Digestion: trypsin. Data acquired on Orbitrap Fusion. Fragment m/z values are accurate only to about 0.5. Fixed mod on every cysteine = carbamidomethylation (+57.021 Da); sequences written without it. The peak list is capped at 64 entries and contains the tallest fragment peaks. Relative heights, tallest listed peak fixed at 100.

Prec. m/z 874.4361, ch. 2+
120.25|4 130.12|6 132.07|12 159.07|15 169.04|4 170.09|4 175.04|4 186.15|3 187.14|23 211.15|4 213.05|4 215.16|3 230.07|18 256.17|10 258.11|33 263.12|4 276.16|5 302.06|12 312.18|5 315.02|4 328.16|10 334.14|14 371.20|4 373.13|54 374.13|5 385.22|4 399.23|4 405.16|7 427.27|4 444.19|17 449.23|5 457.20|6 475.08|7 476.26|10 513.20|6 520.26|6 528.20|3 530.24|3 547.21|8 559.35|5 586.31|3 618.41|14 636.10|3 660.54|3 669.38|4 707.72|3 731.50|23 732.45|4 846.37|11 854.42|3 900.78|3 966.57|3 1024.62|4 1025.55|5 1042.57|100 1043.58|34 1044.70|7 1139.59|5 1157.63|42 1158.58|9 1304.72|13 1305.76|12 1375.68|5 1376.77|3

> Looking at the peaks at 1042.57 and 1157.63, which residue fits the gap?
Gap: 115.06 | Match: aspartate (D) | Residue mass: 115.03

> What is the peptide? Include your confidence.
AWDAFDPVDLAASLTR (confidence 0.99)

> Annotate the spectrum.
159.07: imm(W), 175.04: y1+, 230.07: a2+, 258.11: b2+, 276.16: y2+, 371.20: y3-H2O+, 373.13: b3+, 374.13: b3+ isotope, 444.19: b4+, 476.26: y4+, 530.24: y5-NH3+, 547.21: y5+, 618.41: y6+, 731.50: y7+, 732.45: y7+ isotope, 846.37: y8+, 1024.62: y10-H2O+, 1025.55: y10-NH3+, 1042.57: y10+, 1043.58: y10+ isotope, 1139.59: y11-H2O+, 1157.63: y11+, 1158.58: y11+ isotope, 1304.72: y12+, 1305.76: y12+ isotope, 1375.68: y13+, 1376.77: y13+ isotope

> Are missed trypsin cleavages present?
None present.

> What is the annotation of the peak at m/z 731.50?
m/z 731.50 is due to y7+, that is, the last 7 residues (LAASLTR), charge 1+.

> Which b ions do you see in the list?
b2, b3 and b4.